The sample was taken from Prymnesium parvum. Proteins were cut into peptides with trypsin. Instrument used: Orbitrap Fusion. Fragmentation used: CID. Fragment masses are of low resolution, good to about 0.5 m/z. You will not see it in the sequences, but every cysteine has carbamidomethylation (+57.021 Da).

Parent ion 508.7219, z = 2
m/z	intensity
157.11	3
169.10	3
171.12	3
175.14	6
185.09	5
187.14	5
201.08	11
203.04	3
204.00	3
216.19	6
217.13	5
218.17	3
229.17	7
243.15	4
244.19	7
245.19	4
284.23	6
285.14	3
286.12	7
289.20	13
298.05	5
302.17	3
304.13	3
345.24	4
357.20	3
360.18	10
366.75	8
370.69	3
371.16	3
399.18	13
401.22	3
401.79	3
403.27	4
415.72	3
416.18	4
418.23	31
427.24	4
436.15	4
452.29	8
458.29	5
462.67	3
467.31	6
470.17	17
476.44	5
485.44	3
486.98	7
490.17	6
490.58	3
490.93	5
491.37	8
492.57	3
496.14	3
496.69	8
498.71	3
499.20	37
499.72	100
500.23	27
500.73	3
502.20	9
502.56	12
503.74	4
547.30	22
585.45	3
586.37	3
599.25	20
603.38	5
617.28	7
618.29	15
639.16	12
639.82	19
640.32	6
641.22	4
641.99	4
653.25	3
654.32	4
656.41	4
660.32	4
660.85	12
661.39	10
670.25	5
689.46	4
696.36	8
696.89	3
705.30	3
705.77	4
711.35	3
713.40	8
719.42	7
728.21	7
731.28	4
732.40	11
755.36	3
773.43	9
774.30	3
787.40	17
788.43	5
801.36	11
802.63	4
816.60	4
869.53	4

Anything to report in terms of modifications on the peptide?
Affirmative: cyclisation to pyroglutamate on the N-terminus.

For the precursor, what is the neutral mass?
Subtract 1.00728 from the m/z and multiply the result by 2: 1015.429 Da.

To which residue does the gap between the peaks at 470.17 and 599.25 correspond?
The difference is 129.08, which corresponds to glutamate (E), residue mass 129.04.

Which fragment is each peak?
499.72 prec-H2O²⁺ | 418.23 y3 | 547.30 y4 | 599.25 b5 | 470.17 b4 | 618.29 y5 | 289.20 y2 | 399.18 b3 | 360.18 y6²⁺ | 452.29 b4-H2O | 719.42 y6 | 728.21 b6 | 175.14 y1 | 298.05 b2 | 371.16 a3 | 401.22 y3-NH3 | 157.11 y1-H2O

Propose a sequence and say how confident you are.
(pyro)-QWTAEENR (very strong)

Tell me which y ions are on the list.
y1, y2, y3, y4, y5 and y6.

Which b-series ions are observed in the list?
b2, b3, b4, b5 and b6.